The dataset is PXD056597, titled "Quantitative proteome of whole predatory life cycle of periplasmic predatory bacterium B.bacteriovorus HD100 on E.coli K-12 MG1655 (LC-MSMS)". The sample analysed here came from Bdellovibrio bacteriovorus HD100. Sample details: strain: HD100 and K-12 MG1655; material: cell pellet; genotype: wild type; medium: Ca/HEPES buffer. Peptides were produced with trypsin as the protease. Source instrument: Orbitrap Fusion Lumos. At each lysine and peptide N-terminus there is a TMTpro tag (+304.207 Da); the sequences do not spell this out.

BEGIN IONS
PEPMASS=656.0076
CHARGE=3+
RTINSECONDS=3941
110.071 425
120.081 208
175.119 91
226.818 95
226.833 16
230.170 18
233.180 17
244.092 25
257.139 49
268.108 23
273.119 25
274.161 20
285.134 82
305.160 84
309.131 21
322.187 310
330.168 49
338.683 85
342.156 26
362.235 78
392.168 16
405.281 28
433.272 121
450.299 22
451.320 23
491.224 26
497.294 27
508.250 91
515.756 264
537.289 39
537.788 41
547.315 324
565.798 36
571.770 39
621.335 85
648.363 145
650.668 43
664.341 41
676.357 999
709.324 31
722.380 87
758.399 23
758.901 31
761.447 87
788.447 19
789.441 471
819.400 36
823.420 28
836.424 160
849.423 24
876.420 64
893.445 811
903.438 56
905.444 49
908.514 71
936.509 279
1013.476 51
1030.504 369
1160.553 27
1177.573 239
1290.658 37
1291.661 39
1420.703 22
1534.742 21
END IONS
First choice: GANEIFHGNTLGEFR
Assignment confidence: 0.99
Molecular formula: C81[13C]7H133N23[15N]2O26
Mass error: -1.0 ppm
Matched intensity: 90%
Backbone bonds with an ion: 14 of 14
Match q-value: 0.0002
Neutral mass: 1965.001 Da
Order not fixed by the main ion series: none
Fragment ions: 676.357 = b4 | 893.445 = y8 | 789.441 = b5 | 110.071 = immonium H | 1030.504 = y9 | 547.315 = b3 | 322.187 = y2 | 936.509 = b6 | 515.756 = y9++ | 1177.573 = y10 | 120.081 = immonium F | 836.424 = y7 | 648.363 = a4 | 433.272 = b2 | 508.250 = y4 | 175.119 = y1 | 761.447 = a5 | 722.380 = y6 | 621.335 = y5 | 305.160 = y2-NH3 | 285.134 = internal-FH | 362.235 = b1 | 908.514 = a6 | 876.420 = y8-NH3 | 1013.476 = y9-NH3 | 257.139 = internal-FH-CO | 664.341 = b10-H2O++ | 537.788 = b7++ isotope | 1291.661 = y11 isotope | 537.289 = b7++ | 1290.658 = y11 | 819.400 = y7-NH3 | 565.798 = b8++ | 758.901 = b12++ isotope | 405.281 = a2 | 1160.553 = y10-NH3 | 491.224 = y4-NH3 | 342.156 = internal-FHG | 244.092 = internal-NE | 273.119 = internal-GNT | 758.399 = b12++ | 309.131 = internal-HGN